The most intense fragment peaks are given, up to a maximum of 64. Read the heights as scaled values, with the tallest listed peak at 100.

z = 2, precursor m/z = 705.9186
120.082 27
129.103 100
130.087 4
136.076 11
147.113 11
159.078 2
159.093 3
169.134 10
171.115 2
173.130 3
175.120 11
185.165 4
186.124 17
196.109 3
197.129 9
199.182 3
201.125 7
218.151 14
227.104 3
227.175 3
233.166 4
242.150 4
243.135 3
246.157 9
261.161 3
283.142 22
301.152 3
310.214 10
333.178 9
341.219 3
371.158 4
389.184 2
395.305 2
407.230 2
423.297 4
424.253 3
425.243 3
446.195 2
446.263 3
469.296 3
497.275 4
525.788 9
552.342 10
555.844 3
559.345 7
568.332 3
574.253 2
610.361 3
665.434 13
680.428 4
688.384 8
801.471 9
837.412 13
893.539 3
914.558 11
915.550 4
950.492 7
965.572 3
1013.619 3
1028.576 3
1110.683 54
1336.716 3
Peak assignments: 147.113 = y1; 218.151 = y2; 333.178 = y3; 446.263 = y4; 559.345 = y5; 688.384 = y6; 801.471 = y7; 914.558 = y8; 1013.619 = y9; 1110.683 = y10; 555.844 = y10++; 301.152 = b3; 497.275 = b5; 610.361 = b6; 965.572 = b9; 129.103 = y1-H2O; 130.087 = y1-NH3; 201.125 = y2-NH3; 283.142 = b3-H2O; 310.214 = internal PVL; 423.297 = internal PVLI; 552.342 = internal PVLIE
What it could be: {"DGKPVLIELIDAK": 0.99}
Chemical formula: C64H111N15O20 | Calculated monoisotopic mass: 1409.8130 Da | Bonds covered: 10 of 12 | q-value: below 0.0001 | Order not shown by the fragments: D1-K3

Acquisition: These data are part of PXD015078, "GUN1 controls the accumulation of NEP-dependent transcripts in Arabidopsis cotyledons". Species: Arabidopsis thaliana. The sample: strain: Col-0; genotype: wild type; material: seedlings (cotyledons); treatment: lincomycin; time: 6 days after sowing; extract: soluble protein fraction. The enzyme used for digestion was trypsin. Recorded on Q Exactive.